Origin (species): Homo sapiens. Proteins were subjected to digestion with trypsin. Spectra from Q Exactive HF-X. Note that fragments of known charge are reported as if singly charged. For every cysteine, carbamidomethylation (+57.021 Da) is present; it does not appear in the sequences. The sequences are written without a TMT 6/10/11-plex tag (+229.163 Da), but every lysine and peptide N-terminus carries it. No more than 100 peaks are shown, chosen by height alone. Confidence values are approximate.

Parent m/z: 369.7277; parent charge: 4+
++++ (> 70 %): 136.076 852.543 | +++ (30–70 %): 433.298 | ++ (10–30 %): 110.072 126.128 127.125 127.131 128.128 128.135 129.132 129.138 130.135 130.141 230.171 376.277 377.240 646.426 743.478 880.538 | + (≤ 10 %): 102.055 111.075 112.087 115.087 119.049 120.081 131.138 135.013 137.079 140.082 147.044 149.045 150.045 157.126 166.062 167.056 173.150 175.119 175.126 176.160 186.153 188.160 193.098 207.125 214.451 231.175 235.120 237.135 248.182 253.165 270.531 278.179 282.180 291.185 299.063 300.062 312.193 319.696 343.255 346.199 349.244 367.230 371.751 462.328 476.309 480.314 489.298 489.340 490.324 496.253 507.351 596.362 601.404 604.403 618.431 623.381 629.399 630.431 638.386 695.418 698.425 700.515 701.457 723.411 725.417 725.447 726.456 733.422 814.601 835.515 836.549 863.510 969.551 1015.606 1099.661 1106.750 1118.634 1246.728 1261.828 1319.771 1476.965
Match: FLRPHYGK (prob. 99%)
Molecular formula: C65[13C]8H112N16[15N]2O14
Monoisotopic mass: 1474.8814 Da
Bond coverage: 7 of 7
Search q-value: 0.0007
Order taken from the database: none
Peaks accounted for:
m/z 852.543: a5
m/z 136.076: immonium Y
m/z 433.298: y2
m/z 110.072: immonium H
m/z 880.538: b5
m/z 230.171: tag ion
m/z 130.135: reporter
m/z 129.132: reporter
m/z 129.138: reporter
m/z 646.426: b3
m/z 127.125: reporter
m/z 127.131: reporter
m/z 128.128: reporter
m/z 130.141: reporter
m/z 128.135: reporter
m/z 126.128: reporter
m/z 376.277: y1
m/z 743.478: b4
m/z 377.240: b1
m/z 207.125: internal-PH-CO
m/z 629.399: b3-NH3
m/z 596.362: y3
m/z 137.079: immonium Y isotope
m/z 490.324: b2
m/z 120.081: immonium F
m/z 349.244: a1
m/z 235.120: internal-PH
m/z 112.087: immonium R-NH3
m/z 618.431: a3
m/z 231.175: tag ion isotope
m/z 726.456: b4-NH3
m/z 1099.661: y7
m/z 111.075: immonium H isotope
m/z 863.510: b5-NH3
m/z 733.422: y4
m/z 462.328: a2
m/z 131.138: reporter
m/z 969.551: y6-NH3